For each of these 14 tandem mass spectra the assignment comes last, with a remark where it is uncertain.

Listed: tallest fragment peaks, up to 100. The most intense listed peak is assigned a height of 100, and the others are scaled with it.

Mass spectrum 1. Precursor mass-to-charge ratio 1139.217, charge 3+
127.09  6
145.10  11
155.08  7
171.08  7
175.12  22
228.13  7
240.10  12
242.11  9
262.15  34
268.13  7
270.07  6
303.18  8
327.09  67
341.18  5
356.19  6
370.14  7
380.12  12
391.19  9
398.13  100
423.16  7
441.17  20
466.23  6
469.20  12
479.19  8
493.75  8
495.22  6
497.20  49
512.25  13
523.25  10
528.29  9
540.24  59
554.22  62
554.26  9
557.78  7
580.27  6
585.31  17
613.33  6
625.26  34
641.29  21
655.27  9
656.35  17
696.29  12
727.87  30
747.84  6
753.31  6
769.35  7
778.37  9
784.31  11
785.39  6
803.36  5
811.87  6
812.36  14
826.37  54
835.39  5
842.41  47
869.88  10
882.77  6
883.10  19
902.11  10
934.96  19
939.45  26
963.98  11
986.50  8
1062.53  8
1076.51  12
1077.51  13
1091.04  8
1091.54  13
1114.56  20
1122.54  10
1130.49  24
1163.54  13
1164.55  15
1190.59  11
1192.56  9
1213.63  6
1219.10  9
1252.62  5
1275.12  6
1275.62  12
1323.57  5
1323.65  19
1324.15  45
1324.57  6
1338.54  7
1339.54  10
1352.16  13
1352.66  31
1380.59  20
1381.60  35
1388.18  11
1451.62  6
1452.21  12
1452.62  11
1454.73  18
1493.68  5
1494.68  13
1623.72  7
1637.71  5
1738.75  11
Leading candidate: unknown

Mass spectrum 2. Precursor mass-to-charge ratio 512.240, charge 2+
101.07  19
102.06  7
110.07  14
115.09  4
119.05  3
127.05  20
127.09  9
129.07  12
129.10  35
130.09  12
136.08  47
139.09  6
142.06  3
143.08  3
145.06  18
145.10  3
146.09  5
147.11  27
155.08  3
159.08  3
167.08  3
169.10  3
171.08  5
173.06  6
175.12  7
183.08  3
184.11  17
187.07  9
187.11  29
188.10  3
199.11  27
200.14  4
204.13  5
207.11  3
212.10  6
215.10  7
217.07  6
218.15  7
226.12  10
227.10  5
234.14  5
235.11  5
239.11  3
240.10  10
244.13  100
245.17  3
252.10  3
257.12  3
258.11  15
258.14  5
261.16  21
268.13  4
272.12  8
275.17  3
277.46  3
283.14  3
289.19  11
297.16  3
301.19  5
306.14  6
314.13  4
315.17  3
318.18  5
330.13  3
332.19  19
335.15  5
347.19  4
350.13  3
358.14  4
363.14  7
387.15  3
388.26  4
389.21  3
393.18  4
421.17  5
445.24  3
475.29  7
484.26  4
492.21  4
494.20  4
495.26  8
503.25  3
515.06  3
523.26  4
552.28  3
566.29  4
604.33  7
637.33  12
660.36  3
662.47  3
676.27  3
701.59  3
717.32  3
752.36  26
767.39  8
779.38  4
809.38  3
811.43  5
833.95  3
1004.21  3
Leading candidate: (+57.02)-DVDAAYANK
Certainty: 90%
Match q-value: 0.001
Explained peaks:
147.11 → y1
261.16 → y2
332.19 → y3
495.26 → y4
566.29 → y5
637.33 → y6
752.36 → y7
173.06 → b1
272.12 → b2
387.15 → b3
129.10 → y1-H2O
130.09 → y1-NH3
315.17 → y3-NH3
145.06 → a1
244.13 → a2
258.11 → int. DAA
306.14 → int. AAY
421.17 → int. DAAY
136.08 → immonium Y

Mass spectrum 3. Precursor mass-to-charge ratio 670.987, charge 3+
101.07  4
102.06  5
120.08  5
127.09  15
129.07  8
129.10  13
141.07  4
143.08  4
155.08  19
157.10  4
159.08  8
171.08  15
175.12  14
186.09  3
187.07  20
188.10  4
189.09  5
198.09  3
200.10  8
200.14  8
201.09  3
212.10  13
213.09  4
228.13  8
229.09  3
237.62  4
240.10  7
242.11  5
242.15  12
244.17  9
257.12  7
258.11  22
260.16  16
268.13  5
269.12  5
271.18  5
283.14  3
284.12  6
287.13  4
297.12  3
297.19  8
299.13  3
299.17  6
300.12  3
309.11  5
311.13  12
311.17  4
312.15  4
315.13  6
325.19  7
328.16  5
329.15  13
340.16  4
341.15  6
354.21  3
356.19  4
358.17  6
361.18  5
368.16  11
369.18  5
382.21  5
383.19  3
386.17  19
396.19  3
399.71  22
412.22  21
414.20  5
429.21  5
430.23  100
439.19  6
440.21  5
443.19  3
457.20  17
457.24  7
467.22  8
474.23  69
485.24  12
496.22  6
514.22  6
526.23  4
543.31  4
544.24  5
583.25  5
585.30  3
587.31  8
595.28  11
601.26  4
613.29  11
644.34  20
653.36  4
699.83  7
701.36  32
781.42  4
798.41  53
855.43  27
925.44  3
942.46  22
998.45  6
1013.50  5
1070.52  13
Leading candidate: GEAGAVGAP(+15.99)GSAGASGPGGLP(+15.99)GER
Certainty: 70%
Explained peaks:
175.12 → y1
361.18 → y3
474.23 → y4
237.62 → y4++
587.31 → y5
644.34 → y6
701.36 → y7
798.41 → y8
399.71 → y8++
855.43 → y9
942.46 → y10
1013.50 → y11
1070.52 → y12
699.83 → y16++
187.07 → b2
258.11 → b3
315.13 → b4
386.17 → b5
485.24 → b6
613.29 → b8
998.45 → b13
287.13 → y2-NH3
457.20 → y4-NH3
925.44 → y10-NH3
240.10 → b3-H2O
297.12 → b4-H2O
368.16 → b5-H2O
467.22 → b6-H2O
595.28 → b8-H2O
159.08 → a2
358.17 → a5
457.24 → a6
585.30 → a8
101.07 → int. AG-CO
127.09 → int. GP-CO
129.07 → int. AG
129.10 → int. VG-CO
143.08 → int. P(+15.99)G-CO
155.08 → int. GP
157.10 → int. VG
171.08 → int. P(+15.99)G
200.10 → int. AGA
201.09 → int. EA
212.10 → int. GPG
228.13 → int. GAV
242.11 → int. GAP(+15.99)
269.12 → int. GPGG
299.13 → int. GAP(+15.99)G
299.17 → int. AGAV
300.12 → int. P(+15.99)GE
325.19 → int. PGGL
329.15 → int. EAGA
102.06 → immonium E

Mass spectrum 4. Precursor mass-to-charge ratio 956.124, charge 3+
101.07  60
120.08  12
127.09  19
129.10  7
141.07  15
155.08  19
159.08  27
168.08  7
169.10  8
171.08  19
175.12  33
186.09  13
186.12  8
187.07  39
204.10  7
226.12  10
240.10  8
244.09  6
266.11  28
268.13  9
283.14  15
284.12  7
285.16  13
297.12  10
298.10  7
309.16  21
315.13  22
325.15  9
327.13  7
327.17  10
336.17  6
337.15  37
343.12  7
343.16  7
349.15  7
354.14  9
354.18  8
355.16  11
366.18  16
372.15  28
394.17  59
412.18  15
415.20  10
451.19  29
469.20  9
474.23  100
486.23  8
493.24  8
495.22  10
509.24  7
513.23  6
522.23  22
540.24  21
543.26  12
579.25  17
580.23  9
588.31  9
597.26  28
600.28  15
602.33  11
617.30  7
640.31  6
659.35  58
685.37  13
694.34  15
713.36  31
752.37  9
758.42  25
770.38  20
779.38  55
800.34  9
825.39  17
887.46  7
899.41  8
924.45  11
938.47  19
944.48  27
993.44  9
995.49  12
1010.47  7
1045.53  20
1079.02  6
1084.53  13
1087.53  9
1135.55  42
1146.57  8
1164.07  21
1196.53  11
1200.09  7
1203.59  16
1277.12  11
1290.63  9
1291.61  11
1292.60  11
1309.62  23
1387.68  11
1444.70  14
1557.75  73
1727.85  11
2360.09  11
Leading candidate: GEQGPAGPP(+15.99)GFQGLP(+15.99)GPSGTTGEVGKP(+15.99)GER
Certainty: 50%
Lower-ranked matches: GEQGPAGP(+15.99)PGFQGLP(+15.99)GPSGTTGEVGKP(+15.99)GER (prob. 25%)
Explained peaks for the leading candidate:
175.12 → y1
474.23 → y4
602.33 → y5
659.35 → y6
758.42 → y7
887.46 → y8
944.48 → y9
1045.53 → y10
1146.57 → y11
1203.59 → y12
1290.63 → y13
1387.68 → y14
694.34 → y14++
1444.70 → y15
1557.75 → y16
779.38 → y16++
1727.85 → y18
1135.55 → y23++
1164.07 → y24++
187.07 → b2
315.13 → b3
372.15 → b4
469.20 → b5
540.24 → b6
597.26 → b7
1196.53 → b13
1309.62 → b14
770.38 → y16-H2O++
297.12 → b3-H2O
298.10 → b3-NH3
354.14 → b4-H2O
451.19 → b5-H2O
522.23 → b6-H2O
579.25 → b7-H2O
580.23 → b7-NH3
993.44 → b11-H2O
1291.61 → b14-H2O
1292.60 → b14-NH3
159.08 → a2
127.09 → int. GP-CO
155.08 → int. GP
169.10 → int. PA
171.08 → int. P(+15.99)G
186.09 → int. QG
186.12 → int. GK
226.12 → int. GPA
268.13 → int. GPP(+15.99)
283.14 → int. QGP
325.15 → int. GPP(+15.99)G
343.16 → int. PSGT
354.18 → int. QGPA
355.16 → int. P(+15.99)GPS
412.18 → int. EQGP
415.20 → int. PP(+15.99)GF
493.24 → int. PAGPP(+15.99)G
513.23 → int. P(+15.99)GPSGT
543.26 → int. PP(+15.99)GFQ
600.28 → int. PP(+15.99)GFQG
101.07 → immonium Q
120.08 → immonium F

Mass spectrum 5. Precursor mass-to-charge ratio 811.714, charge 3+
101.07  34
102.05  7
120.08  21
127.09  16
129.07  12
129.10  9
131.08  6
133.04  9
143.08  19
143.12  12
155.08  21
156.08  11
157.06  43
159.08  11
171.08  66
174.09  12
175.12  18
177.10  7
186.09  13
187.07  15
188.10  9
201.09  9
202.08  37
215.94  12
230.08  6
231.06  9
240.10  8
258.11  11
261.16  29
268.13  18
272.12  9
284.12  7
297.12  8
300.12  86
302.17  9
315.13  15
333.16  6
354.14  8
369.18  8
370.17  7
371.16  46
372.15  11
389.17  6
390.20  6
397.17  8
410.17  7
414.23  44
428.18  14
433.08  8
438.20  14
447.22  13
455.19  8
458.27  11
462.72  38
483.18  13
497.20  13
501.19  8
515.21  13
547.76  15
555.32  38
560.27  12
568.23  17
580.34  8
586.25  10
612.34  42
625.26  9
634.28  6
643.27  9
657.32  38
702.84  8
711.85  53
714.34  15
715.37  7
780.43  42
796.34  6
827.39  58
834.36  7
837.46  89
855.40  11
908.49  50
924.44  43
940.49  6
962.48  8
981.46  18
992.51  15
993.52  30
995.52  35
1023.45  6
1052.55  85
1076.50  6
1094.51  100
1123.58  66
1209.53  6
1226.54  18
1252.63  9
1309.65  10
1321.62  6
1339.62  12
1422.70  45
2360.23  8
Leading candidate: GEQGPP(+15.99)GPTGFQGLP(+15.99)GPP(+15.99)GPP(+15.99)GEGGK
Certainty: 65%
Explained peaks:
261.16 → y3
131.08 → y3++
390.20 → y4
447.22 → y5
560.27 → y6
657.32 → y7
714.34 → y8
827.39 → y9
924.44 → y10
462.72 → y10++
981.46 → y11
1094.51 → y12
547.76 → y12++
187.07 → b2
315.13 → b3
372.15 → b4
1226.54 → b13
1339.62 → b14
129.10 → y1-H2O
272.12 → y6-NH3++
1076.50 → y12-H2O
297.12 → b3-H2O
354.14 → b4-H2O
1023.45 → b11-H2O
1209.53 → b13-NH3
1321.62 → b14-H2O
159.08 → a2
268.13 → int. GPP(+15.99)
300.12 → int. P(+15.99)GE
333.16 → int. GFQ
369.18 → int. P(+15.99)GPT
397.17 → int. PP(+15.99)GE
438.20 → int. P(+15.99)GPP(+15.99)G
101.07 → immonium Q
102.05 → immonium E
120.08 → immonium F

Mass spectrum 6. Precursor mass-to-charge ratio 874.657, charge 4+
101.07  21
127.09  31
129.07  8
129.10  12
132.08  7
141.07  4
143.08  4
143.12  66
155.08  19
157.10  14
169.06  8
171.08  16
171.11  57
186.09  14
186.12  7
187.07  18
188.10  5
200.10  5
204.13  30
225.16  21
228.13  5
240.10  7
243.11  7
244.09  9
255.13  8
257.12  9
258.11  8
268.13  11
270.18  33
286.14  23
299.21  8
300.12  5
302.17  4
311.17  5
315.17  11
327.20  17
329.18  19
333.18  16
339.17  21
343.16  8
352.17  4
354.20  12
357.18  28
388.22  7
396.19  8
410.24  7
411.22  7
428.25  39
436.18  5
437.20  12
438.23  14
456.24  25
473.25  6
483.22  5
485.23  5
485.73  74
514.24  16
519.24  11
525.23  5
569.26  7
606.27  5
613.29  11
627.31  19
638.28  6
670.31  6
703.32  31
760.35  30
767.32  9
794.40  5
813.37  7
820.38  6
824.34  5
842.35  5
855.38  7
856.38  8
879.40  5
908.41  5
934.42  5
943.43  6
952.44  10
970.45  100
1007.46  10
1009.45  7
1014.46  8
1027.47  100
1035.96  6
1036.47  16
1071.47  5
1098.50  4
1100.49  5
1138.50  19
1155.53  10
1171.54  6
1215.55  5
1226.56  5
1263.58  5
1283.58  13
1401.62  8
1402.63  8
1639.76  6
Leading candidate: no peptide assigned

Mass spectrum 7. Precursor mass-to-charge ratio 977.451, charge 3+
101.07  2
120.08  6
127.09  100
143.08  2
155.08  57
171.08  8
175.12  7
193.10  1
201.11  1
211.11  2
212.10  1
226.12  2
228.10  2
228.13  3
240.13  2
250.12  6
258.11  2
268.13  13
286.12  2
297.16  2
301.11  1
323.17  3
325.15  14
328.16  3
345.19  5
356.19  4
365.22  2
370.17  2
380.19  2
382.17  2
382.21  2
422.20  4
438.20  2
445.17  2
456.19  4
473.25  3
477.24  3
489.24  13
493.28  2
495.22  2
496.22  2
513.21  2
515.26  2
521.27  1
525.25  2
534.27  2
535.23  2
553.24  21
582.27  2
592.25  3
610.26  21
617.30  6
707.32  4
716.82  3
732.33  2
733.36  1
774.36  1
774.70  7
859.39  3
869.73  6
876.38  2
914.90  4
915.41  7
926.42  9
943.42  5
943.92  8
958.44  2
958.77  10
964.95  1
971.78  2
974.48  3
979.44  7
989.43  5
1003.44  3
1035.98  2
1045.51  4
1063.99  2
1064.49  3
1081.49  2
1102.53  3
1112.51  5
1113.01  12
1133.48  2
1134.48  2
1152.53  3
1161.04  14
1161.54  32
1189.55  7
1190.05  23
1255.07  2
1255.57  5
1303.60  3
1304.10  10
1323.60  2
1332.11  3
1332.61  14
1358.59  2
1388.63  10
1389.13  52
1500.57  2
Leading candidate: GPP(+15.99)GPMGPPGLAGPP(+15.99)GESGREGSP(+15.99)GAEGSP(+15.99)GR
Certainty: 70%
Explained peaks:
175.12 → y1
345.19 → y3
489.24 → y5
859.39 → y9
1003.44 → y11
716.82 → y15++
914.90 → y19++
943.42 → y20++
1063.99 → y23++
1112.51 → y24++
1161.04 → y25++
1189.55 → y26++
1255.07 → y27++
1303.60 → y28++
1332.11 → y29++
1388.63 → y30++
958.44 → y31+++
155.08 → b2
268.13 → b3
325.15 → b4
422.20 → b5
553.24 → b6
610.26 → b7
707.32 → b8
974.48 → b11
1045.51 → b12
1102.53 → b13
328.16 → y3-NH3
1152.53 → y25-NH3++
1323.60 → y29-NH3++
250.12 → b3-H2O
535.23 → b6-H2O
592.25 → b7-H2O
127.09 → a2
240.13 → a3
297.16 → a4
525.25 → a6
582.27 → a7
971.78 → precursor-NH3+++
143.08 → int. P(+15.99)G-CO
171.08 → int. P(+15.99)G
211.11 → int. PP(+15.99)
226.12 → int. AGP
258.11 → int. GSP(+15.99)
286.12 → int. GPM
365.22 → int. PPGL
456.19 → int. P(+15.99)GPMG
493.28 → int. PPGLAG
496.22 → int. PP(+15.99)GPM
915.41 → y19++ M+1
943.92 → y20++ M+1
1064.49 → y23++ M+1
1113.01 → y24++ M+1
1161.54 → y25++ M+1
1255.57 → y27++ M+1

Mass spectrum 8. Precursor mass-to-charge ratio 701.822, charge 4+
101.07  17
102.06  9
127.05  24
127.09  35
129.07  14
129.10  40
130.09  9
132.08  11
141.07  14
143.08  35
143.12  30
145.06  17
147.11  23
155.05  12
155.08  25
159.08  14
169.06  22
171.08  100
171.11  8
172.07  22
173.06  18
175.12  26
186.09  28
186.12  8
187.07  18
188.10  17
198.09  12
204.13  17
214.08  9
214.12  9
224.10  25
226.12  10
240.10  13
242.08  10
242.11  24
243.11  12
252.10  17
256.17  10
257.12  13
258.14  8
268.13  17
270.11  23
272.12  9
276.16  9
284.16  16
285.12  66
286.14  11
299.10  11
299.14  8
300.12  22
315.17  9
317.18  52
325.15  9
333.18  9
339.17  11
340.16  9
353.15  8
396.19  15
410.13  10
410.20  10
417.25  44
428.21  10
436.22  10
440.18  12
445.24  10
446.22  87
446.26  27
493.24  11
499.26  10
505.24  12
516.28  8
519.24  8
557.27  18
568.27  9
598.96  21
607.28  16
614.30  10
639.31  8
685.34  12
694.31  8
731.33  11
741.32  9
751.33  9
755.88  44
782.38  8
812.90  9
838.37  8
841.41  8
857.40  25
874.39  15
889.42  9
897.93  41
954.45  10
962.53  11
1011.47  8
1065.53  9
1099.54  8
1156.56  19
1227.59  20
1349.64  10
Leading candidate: DGPP(+15.99)GPAGNSGSP(+15.99)GNP(+15.99)GIAGPKGDAGQP(+15.99)GEK
Certainty: 70%
Explained peaks:
147.11 → y1
276.16 → y2
333.18 → y3
446.22 → y4
874.39 → y9
1099.54 → y11
1156.56 → y12
1227.59 → y13
614.30 → y13++
755.88 → y16++
812.90 → y17++
841.41 → y18++
897.93 → y19++
598.96 → y19+++
173.06 → b2
270.11 → b3
440.18 → b5
129.10 → y1-H2O
130.09 → y1-NH3
258.14 → y2-H2O
315.17 → y3-H2O
428.21 → y4-H2O
889.42 → y19-NH3++
155.05 → b2-H2O
252.10 → b3-H2O
145.06 → a2
242.11 → a3
226.12 → int. GPA
243.11 → int. AGN
257.12 → int. AGQ
268.13 → int. GPP(+15.99)
284.16 → int. P(+15.99)GI
285.12 → int. P(+15.99)GN
299.14 → int. GQP(+15.99)
300.12 → int. P(+15.99)GE
325.15 → int. GPP(+15.99)G
339.17 → int. P(+15.99)GPA
340.16 → int. PAGN
396.19 → int. P(+15.99)GPAG
436.22 → int. PP(+15.99)GPA
493.24 → int. PP(+15.99)GPAG
568.27 → int. P(+15.99)GNP(+15.99)GI
101.07 → immonium Q
102.06 → immonium E

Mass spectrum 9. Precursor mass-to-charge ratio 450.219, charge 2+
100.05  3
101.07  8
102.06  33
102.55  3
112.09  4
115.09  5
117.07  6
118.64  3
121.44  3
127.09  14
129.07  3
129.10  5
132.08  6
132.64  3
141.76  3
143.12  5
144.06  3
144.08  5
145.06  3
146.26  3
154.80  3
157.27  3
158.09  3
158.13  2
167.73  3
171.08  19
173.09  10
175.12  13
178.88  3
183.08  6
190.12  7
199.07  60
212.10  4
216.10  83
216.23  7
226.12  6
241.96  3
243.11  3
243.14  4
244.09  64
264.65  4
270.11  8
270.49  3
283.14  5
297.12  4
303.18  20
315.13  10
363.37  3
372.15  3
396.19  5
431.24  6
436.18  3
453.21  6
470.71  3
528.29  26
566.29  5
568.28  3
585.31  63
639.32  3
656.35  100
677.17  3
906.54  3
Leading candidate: (+57.02)-GEAGPQGAR
Certainty: 65%
Explained peaks:
175.12 → y1
303.18 → y3
431.24 → y4
528.29 → y5
264.65 → y5++
585.31 → y6
656.35 → y7
244.09 → b2
315.13 → b3
372.15 → b4
158.09 → y1-NH3
568.28 → y6-NH3
639.32 → y7-NH3
297.12 → b3-H2O
216.10 → a2
129.07 → int. AG
226.12 → int. PQ
283.14 → int. GPQ
101.07 → immonium Q
102.06 → immonium E
112.09 → immonium R-NH3

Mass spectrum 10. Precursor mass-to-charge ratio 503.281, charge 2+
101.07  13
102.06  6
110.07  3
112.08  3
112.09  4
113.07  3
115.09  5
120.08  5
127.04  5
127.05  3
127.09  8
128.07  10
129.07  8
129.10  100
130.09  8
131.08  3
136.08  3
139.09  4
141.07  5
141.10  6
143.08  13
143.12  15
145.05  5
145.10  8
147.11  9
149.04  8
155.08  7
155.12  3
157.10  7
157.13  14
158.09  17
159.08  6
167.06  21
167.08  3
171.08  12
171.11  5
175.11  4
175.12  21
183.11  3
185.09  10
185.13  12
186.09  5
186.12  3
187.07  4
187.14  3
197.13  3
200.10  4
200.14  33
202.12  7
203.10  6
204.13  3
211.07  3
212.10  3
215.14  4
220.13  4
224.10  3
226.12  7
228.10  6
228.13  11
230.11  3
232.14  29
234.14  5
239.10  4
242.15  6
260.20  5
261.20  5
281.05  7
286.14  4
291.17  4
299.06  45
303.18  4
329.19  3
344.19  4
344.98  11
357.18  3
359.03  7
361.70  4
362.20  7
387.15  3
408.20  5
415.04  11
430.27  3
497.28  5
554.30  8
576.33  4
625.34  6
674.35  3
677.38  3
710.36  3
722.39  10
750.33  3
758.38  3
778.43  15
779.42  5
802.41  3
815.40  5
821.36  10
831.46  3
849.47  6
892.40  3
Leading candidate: (+57.02)-VATTTIQSK
Certainty: 75%
Explained peaks:
147.11 → y1
234.14 → y2
362.20 → y3
576.33 → y5
677.38 → y6
778.43 → y7
849.47 → y8
157.10 → b1
228.13 → b2
130.09 → y1-NH3
344.19 → y3-H2O
831.46 → y8-H2O
129.10 → a1
200.14 → a2
101.07 → immonium Q

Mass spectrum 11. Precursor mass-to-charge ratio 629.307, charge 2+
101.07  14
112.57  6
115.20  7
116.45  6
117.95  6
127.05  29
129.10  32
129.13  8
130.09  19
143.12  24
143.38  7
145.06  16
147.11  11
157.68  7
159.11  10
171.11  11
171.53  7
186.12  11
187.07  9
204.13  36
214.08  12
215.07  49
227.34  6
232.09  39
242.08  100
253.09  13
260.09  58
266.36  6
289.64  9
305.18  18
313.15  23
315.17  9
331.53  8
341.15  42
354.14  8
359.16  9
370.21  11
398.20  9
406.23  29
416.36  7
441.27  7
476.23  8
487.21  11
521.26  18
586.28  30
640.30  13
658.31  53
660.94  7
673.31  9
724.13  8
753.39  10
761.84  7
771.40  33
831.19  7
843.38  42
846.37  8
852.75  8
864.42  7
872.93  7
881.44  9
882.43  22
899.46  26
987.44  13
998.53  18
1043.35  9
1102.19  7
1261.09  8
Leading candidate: (+57.02)-DSVQIHDTTGK
Certainty: 75%
Explained peaks:
147.11 → y1
204.13 → y2
305.18 → y3
406.23 → y4
521.26 → y5
658.31 → y6
771.40 → y7
899.46 → y8
998.53 → y9
260.09 → b2
359.16 → b3
487.21 → b4
129.10 → y1-H2O
130.09 → y1-NH3
186.12 → y2-H2O
640.30 → y6-H2O
753.39 → y7-H2O
881.44 → y8-H2O
882.43 → y8-NH3
242.08 → b2-H2O
341.15 → b3-H2O
145.06 → a1
232.09 → a2
253.09 → int. HD
315.17 → int. SVQ
354.14 → int. HDT
101.07 → immonium Q

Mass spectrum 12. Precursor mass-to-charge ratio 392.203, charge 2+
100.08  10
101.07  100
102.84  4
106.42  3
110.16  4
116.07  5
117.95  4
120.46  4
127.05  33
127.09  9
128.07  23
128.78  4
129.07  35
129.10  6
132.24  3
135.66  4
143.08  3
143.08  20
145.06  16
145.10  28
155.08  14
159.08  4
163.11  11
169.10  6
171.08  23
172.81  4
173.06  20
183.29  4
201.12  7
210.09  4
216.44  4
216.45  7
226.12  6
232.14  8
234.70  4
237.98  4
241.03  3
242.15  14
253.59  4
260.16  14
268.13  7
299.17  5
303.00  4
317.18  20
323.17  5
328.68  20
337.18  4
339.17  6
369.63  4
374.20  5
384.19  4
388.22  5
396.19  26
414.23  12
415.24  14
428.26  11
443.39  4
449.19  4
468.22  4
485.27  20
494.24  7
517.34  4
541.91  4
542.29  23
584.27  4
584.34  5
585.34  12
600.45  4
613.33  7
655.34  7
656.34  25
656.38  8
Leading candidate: GAP(+15.99)GPAGP(+15.99)K
Certainty: 75%
Explained peaks:
260.16 → y2
317.18 → y3
388.22 → y4
485.27 → y5
542.29 → y6
655.34 → y7
129.07 → b2
396.19 → b5
129.10 → y1-H2O
242.15 → y2-H2O
299.17 → y3-H2O
101.07 → a2
226.12 → int. GPA
268.13 → int. P(+15.99)GP
339.17 → int. AP(+15.99)GP

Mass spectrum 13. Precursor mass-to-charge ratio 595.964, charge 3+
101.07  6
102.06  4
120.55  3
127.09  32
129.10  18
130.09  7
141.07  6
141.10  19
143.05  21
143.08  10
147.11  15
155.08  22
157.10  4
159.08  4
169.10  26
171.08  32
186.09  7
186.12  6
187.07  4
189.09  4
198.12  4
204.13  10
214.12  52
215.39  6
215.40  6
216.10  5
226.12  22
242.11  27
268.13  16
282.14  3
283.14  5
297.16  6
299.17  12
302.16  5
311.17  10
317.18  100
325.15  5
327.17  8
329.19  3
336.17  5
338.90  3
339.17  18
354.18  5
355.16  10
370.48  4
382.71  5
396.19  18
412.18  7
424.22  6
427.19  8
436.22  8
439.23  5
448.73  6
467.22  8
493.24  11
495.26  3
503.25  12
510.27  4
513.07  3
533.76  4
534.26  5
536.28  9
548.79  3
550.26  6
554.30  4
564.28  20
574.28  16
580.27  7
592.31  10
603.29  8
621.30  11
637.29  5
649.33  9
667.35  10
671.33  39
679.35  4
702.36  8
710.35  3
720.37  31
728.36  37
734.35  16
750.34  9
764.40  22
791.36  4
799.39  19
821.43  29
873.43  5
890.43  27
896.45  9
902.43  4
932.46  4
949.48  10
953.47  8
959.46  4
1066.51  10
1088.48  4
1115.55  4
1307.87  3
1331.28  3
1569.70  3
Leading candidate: VGPP(+15.99)GPAGAP(+15.99)GPAGPAGEP(+15.99)GK
Certainty: 70%
Explained peaks:
147.11 → y1
204.13 → y2
317.18 → y3
503.25 → y5
574.28 → y6
671.33 → y7
336.17 → y7++
728.36 → y8
799.39 → y9
896.45 → y10
448.73 → y10++
953.47 → y11
1066.51 → y12
533.76 → y12++
710.35 → y17++
157.10 → b2
424.22 → b5
592.31 → b7
649.33 → b8
720.37 → b9
890.43 → b11
1115.55 → b14
130.09 → y1-NH3
186.12 → y2-H2O
299.17 → y3-H2O
327.17 → y7-H2O++
702.36 → b9-H2O
129.10 → a2
226.12 → int. GPA
242.11 → int. GAP(+15.99)
268.13 → int. GPP(+15.99)
283.14 → int. GPAG
297.16 → int. PAGA
325.15 → int. GPP(+15.99)G
339.17 → int. P(+15.99)GPA
355.16 → int. PAGE
396.19 → int. P(+15.99)GPAG
436.22 → int. PP(+15.99)GPA
467.22 → int. P(+15.99)GPAGA
493.24 → int. PP(+15.99)GPAG
102.06 → immonium E
534.26 → y12++ M+1

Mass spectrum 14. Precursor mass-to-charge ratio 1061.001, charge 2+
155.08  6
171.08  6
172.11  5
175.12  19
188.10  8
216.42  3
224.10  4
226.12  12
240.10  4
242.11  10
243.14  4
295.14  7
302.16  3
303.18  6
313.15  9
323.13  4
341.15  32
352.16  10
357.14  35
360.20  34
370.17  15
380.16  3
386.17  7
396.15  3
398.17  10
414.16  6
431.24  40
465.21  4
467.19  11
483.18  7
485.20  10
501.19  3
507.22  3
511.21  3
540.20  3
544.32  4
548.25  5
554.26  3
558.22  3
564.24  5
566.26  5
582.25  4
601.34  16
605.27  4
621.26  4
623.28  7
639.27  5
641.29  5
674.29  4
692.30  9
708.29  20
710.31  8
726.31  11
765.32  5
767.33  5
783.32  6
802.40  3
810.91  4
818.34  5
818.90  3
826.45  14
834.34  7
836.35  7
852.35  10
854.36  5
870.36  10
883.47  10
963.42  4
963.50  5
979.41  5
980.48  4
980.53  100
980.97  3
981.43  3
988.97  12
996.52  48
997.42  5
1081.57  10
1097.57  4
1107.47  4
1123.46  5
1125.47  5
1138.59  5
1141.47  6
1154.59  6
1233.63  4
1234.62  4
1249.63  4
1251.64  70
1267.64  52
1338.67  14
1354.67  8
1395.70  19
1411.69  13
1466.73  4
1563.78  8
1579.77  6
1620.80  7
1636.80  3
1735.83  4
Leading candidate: GSP(+15.99)GADGPAGSP(+15.99)GTPGPQGIAGQR
Certainty: 50%
Explained peaks:
175.12 → y1
303.18 → y2
360.20 → y3
431.24 → y4
544.32 → y5
601.34 → y6
826.45 → y8
883.47 → y9
980.53 → y10
1081.57 → y11
1138.59 → y12
1251.64 → y13
1338.67 → y14
1395.70 → y15
1466.73 → y16
1563.78 → y17
1620.80 → y18
810.91 → y18++
1735.83 → y19
988.97 → y22++
386.17 → b5
501.19 → b6
558.22 → b7
726.31 → b9
783.32 → b10
870.36 → b11
1141.47 → b14
963.50 → y10-NH3
1233.63 → y13-H2O
1234.62 → y13-NH3
802.40 → y18-NH3++
240.10 → b3-H2O
483.18 → b6-H2O
540.20 → b7-H2O
708.29 → b9-H2O
765.32 → b10-H2O
852.35 → b11-H2O
1123.46 → b14-H2O
155.08 → int. GP
171.08 → int. P(+15.99)G
226.12 → int. PQ
242.11 → int. P(+15.99)GA
313.15 → int. PAGS
341.15 → int. ADGP
357.14 → int. P(+15.99)GAD
414.16 → int. P(+15.99)GADG
511.21 → int. P(+15.99)GADGP

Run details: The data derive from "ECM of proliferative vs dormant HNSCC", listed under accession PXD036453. The study covers Homo sapiens and Mus musculus. Proteins were subjected to digestion with trypsin. Acquisition instrument: LTQ Orbitrap Velos.